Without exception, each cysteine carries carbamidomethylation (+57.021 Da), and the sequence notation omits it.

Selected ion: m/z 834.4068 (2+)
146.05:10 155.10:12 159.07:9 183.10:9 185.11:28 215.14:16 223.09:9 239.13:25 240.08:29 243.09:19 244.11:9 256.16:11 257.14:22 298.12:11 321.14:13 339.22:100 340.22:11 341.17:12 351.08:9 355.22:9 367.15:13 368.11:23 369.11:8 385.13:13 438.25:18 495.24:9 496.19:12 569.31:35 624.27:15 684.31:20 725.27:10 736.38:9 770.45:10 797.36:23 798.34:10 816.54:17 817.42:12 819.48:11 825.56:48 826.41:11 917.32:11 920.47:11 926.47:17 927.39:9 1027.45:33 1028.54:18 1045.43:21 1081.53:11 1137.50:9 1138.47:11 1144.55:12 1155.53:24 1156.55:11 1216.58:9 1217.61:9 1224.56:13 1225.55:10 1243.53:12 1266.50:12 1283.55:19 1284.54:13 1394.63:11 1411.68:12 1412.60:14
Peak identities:
  185.11 y1 +R(+10)
  339.22 y3 +PG
  438.25 y4 +V
  569.31 y5 +M
  684.31 y6 +D
  797.36 y7 +L
  926.47 y8 +E
  1027.45 y9 +T
  1155.53 y10 +Q
  1283.55 y11 +Q
  1411.68 y12 +Q
  770.45 y13^2 +Q
  257.14 b2 +QQ
  385.13 b3 +Q
  321.14 y3-18
  1137.50 y10-18
  1394.63 y12-17
  239.13 b2-18
  240.08 b2-17
  367.15 b3-18
  368.11 b3-17
  495.24 b4-18
  496.19 b4-17
  624.27 b5-17
  725.27 b6-17
  1081.53 b9-18
  825.56 prec-18^2
  798.34 y7+i
  927.39 y8+i
  1028.54 y9+i
  1156.55 y10+i
  1284.54 y11+i
Candidate sequences: {"QQQQQTELDMVPGR(+10)": "secure"}
Modified residues: a heavy SILAC label on R14; Calculated mass: 1666.7972 Da; Mass error: +1.1 ppm; Bond coverage: 12 of 13; From protein: Aryl hydrocarbon receptor nuclear translocator (ARNT, P27540); Protein positions: 503-516; Measured neutral mass: 1666.799 Da; Order taken from the database: P12-G13

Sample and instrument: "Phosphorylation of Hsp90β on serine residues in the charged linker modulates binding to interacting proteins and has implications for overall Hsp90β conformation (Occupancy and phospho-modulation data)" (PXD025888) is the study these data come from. The sample under study is from Homo sapiens. Acquisition was done on Orbitrap Fusion. Low-resolution MS/MS; allow 0.5 m/z on fragment masses.